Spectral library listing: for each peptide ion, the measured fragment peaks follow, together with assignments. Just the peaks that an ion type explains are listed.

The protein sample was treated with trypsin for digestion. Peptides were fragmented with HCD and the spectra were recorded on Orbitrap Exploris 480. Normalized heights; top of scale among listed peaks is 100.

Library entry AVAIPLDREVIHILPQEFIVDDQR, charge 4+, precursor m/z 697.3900
	102.056, 12 "E immonium"
	110.072, 16 "H immonium"
	120.081, 77 "F immonium"
	143.119, 54 "a2"
	171.115, 27 "b2"
	175.120, 13 "y1"
	226.121, 10 "int PQ"
	242.152, 26 "b3"
	303.179, 50 "y2"
	355.164, 21 "int PQE"
	418.200, 16 "y3"
	533.237, 48 "y4"
	566.778, 9 "y9-NH3 2+"
	632.302, 100 "y5"
	657.887, 13 "b12 2+"
	714.429, 19 "b13 2+"
	745.394, 31 "y6"
	770.958, 29 "b14 2+"
	811.428, 14 "y20 3+"
	872.801, 13 "y22 3+"
	892.458, 14 "y7"
	948.041, 42 "b17 2+"
	1021.556, 22 "b18 2+"
	1132.545, 17 "y9-NH3"
	1246.602, 18 "y10"
Confidence: 0.99

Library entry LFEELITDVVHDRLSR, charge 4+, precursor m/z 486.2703
	102.056, 2 "E immonium"
	120.081, 27 "F immonium"
	215.141, 4 "int IT"
	231.100, 6 "int EE-CO"
	233.166, 23 "a2"
	249.126, 10 "int FE-CO"
	259.094, 8 "int EE"
	261.162, 7 "b2"
	277.121, 8 "int FE"
	354.168, 3 "int EEL-H2O"
	356.223, 2 "int ELI"
	372.180, 5 "int EEL"
	383.703, 3 "y6-NH3 2+"
	390.204, 5 "b3"
	392.219, 9 "y6 2+"
	406.164, 6 "int FEE"
	437.574, 2 "y11 3+"
	441.749, 13 "y7 2+"
	491.286, 43 "y8 2+"
	519.246, 12 "b4"
	531.340, 6 "y4"
	548.799, 35 "y9 2+"
	590.316, 4 "y10-H2O 2+"
	590.816, 8 "y10-NH3 2+"
	599.324, 100 "y10 2+"
	604.336, 6 "a5"
	632.336, 7 "b5"
	646.867, 3 "y11-H2O 2+"
	655.866, 27 "y11 2+"
	712.410, 17 "y12 2+"
	712.907, 18 "y12 2+ M+1"
	766.406, 3 "y6-NH3"
	767.927, 6 "y13-H2O 2+"
	776.933, 15 "y13 2+"
Confidence: 0.99